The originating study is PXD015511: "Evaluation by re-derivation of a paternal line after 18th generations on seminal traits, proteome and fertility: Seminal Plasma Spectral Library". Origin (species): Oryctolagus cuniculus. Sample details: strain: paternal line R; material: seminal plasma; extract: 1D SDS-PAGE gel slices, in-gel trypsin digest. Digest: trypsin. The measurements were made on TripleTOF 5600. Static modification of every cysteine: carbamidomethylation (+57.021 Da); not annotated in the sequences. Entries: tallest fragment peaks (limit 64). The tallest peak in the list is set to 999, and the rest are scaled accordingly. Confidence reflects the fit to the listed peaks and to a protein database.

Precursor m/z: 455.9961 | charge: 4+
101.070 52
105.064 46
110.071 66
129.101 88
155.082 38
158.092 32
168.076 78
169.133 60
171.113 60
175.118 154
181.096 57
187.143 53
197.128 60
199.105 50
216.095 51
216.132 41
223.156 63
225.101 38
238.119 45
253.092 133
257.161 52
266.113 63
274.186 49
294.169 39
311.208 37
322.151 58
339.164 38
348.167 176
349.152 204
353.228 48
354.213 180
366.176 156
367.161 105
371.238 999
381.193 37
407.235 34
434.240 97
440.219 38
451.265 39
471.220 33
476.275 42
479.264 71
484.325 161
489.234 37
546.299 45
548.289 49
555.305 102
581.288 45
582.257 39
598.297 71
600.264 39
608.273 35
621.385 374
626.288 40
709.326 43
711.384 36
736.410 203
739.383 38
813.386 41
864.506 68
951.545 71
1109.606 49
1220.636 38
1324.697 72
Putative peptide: QGPTISQGTSKDHIPVR
Estimated probability: 99%
Modified residues: none
Formula: C77H129N25O26
Calculated monoisotopic mass: 1819.9541 Da
Precursor mass error: +0.7 ppm
Explained intensity: 65%
Source protein: Uncharacterized protein (U3KPB9)
Taxon: Oryctolagus cuniculus
Order taken from the database: Q1-I5, S6-Q7, G8-T9
Explained peaks: 371.238 -> y3, 621.385 -> y5, 736.410 -> y6, 354.213 -> y3-NH3, 484.325 -> y4, 366.176 -> b4-H2O, 175.118 -> y1, 253.092 -> internal-DH, 367.161 -> b4-NH3, 555.305 -> y10^2, 168.076 -> b2-H2O, 1324.697 -> y12, 479.264 -> b5-H2O, 951.545 -> y8, 864.506 -> y7, 110.071 -> imm(H), 266.113 -> b3-NH3, 169.133 -> internal-PV-CO, 197.128 -> internal-PV, 257.161 -> y2-NH3, 101.070 -> a1, 1109.606 -> y10, 274.186 -> y2, 353.228 -> y3-H2O, 546.299 -> y10-H2O^2, 476.275 -> y8^2, 1220.636 -> y11-NH3, 155.082 -> internal-GP, 158.092 -> a2